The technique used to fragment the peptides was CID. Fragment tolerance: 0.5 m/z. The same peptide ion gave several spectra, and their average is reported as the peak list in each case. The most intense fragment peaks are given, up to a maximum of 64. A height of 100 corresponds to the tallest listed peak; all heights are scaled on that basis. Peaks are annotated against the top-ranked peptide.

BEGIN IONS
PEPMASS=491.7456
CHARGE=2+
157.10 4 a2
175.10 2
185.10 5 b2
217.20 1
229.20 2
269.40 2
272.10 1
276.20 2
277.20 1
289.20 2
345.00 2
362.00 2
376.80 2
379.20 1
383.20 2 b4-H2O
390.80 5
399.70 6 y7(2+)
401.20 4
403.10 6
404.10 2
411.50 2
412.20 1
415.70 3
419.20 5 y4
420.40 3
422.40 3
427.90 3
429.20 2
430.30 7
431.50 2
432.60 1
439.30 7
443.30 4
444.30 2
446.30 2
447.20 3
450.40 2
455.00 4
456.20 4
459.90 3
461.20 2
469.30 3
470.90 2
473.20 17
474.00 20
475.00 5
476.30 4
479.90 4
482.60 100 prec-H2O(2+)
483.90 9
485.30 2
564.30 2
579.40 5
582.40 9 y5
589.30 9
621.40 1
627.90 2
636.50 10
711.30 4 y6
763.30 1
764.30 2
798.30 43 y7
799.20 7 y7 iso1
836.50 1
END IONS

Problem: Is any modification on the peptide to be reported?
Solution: No, none.

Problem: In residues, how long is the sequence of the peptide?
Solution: 9 residues.

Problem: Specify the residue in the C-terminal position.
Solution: K, lysine.

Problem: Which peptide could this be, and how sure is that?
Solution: ALSEYGSQK
Estimated probability: 99%

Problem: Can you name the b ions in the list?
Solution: b2.

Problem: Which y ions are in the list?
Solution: y4, y5, y6 and y7.

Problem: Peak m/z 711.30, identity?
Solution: Assignment for m/z 711.30: y6, i.e. the last 6 residues (EYGSQK), charge 1+.

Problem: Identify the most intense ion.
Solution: The ion prec-H2O(2+) gives the peak at m/z 482.60; it corresponds to the whole peptide after loss of water.